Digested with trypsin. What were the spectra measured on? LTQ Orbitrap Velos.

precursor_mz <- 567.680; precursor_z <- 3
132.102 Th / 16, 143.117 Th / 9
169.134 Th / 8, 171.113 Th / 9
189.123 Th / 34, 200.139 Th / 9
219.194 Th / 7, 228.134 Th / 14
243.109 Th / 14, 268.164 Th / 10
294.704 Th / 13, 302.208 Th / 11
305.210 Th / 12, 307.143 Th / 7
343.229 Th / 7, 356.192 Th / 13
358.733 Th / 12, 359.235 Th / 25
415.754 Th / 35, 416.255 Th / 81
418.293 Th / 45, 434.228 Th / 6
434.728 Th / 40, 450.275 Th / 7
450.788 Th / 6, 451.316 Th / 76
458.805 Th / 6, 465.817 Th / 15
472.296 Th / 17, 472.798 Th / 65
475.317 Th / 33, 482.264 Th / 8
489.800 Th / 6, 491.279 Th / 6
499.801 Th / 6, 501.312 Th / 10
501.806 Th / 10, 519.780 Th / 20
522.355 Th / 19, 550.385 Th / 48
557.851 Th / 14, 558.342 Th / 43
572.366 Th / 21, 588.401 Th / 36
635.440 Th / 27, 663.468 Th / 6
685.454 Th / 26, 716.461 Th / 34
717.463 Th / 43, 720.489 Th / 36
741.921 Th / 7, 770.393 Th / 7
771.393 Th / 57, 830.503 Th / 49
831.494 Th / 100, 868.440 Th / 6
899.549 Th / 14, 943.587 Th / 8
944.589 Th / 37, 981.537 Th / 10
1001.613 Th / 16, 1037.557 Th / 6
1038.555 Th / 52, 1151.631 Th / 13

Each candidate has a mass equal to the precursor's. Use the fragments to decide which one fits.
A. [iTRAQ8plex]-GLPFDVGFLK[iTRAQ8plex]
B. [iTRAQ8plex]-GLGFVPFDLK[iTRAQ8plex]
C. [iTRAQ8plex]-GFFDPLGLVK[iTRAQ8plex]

C, namely [iTRAQ8plex]-GFFDPLGLVK[iTRAQ8plex].

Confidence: 0.99
Annotated peaks: {"int PLG": 268.164, "cleaved tag": 305.210, "y1": 451.316, "y6(2+)": 465.817, "y2": 550.385, "y3": 663.468, "y4": 720.489, "b4": 771.393, "b5": 868.440, "b6": 981.537, "b7": 1038.555, "b8": 1151.631}